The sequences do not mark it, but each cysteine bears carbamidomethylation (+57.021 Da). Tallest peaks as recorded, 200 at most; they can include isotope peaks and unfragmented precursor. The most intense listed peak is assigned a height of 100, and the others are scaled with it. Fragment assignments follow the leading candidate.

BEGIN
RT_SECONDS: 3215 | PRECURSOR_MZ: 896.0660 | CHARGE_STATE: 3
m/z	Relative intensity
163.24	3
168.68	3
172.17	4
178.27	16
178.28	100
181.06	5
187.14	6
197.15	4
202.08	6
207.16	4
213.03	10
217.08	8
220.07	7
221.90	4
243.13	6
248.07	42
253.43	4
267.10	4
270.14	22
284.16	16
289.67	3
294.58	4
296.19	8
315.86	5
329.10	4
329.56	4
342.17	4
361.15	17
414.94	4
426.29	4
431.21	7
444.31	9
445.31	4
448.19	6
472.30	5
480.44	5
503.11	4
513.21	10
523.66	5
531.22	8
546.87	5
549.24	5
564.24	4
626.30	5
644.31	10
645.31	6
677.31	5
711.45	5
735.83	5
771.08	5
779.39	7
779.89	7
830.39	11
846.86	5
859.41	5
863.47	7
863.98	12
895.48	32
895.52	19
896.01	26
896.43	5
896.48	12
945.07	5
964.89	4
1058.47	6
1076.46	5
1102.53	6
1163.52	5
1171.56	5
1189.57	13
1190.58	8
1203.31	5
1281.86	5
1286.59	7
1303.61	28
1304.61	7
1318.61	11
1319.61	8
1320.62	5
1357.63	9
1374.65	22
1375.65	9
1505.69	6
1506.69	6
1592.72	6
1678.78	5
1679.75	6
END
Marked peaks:
- 1189.57: y(11)
- 1303.61: y(12)
- 1374.65: y(13)
- 1505.69: y(14)
- 1592.72: y(15)
- 1679.75: y(16)
- 1163.52: y(22)^2+
- 248.07: b(2)
- 361.15: b(3)
- 448.19: b(4)
- 549.24: b(5)
- 1171.56: y(11)-H2O
- 1286.59: y(12)-NH3
- 1357.63: y(13)-NH3
- 531.22: b(5)-H2O
- 644.31: b(6)-H2O
- 1076.46: b(10)-H2O
- 220.07: a(2)
- 431.21: internal-STIE
- 645.31: b(6)-H2O 13C
- 1190.58: y(11) 13C
- 1304.61: y(12) 13C
- 1375.65: y(13) 13C
- 1506.69: y(14) 13C
Putative IDs:
1. SCLSTIESESSMANESNIGDEST[Dehydrated]KK (0.10)
2. SCLSTIESESSMANESNIGD[Dehydrated]ESTKK (0.10)
3. SCLSTIESESSMANE[Dehydrated]SNIGDESTKK (0.05)
4. SCLSTIESESSMANES[Dehydrated]NIGDESTKK (0.05)
Same sequence; the site is what is uncertain.

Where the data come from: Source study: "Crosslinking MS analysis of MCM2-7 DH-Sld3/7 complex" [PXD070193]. The sample under study is from Saccharomyces cerevisiae. Recorded for this sample: run type: fraction series; material: purified MCM2-7 double hexamer-Sld3/Sld7 protein complex; treatment: BS3 crosslinking; dose: 5 mM BS3; extract: tryptic peptides, size exclusion enriched crosslinked peptides; fraction: SEC fraction 9. Peptides were produced with trypsin as the protease. MS/MS acquired on Orbitrap Fusion Lumos.